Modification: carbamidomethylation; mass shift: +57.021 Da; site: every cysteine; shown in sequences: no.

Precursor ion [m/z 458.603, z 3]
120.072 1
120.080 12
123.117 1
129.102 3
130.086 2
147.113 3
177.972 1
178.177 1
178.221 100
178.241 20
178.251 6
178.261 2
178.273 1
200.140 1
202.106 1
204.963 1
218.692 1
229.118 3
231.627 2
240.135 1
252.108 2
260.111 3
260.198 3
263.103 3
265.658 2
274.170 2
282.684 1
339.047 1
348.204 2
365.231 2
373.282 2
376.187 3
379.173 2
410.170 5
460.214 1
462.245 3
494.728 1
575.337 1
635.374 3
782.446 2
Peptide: KVHNLFFDLLK
P(correct): 99%
Modified residues: none | Calculated mass: 1372.7867 Da | Intensity explained: 20% | Backbone bonds with an ion: 7 of 10 | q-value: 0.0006 | Residues the ladder does not order: K1-H3, F7-D8
Fragment matches: immonium F = 120.080; y1-H2O = 129.102; y1-NH3 = 130.086; y1 = 147.113; b4-NH3++ = 231.627; b4++ = 240.135; y2 = 260.198; b3-NH3 = 348.204; b3 = 365.231; y3 = 373.282; b4-NH3 = 462.245; b5-NH3 = 575.337; y5 = 635.374; y6 = 782.446

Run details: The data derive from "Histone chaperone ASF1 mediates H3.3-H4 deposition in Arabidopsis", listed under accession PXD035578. The sample originates from Arabidopsis thaliana. Co-immunoprecipitation of epitope-tagged ASF1 from young inflorescences; urea digestion with Lys-C and trypsin; C18 desalting; 140 min nano-LC gradient on an in-house ReproSil C18 column; Orbitrap Fusion/Lumos MS/MS. Sample conditions: strain: Col-0; method: IP-MS, 140 min gradient, Orbitrap. Enzyme: trypsin. Fragmented using HCD.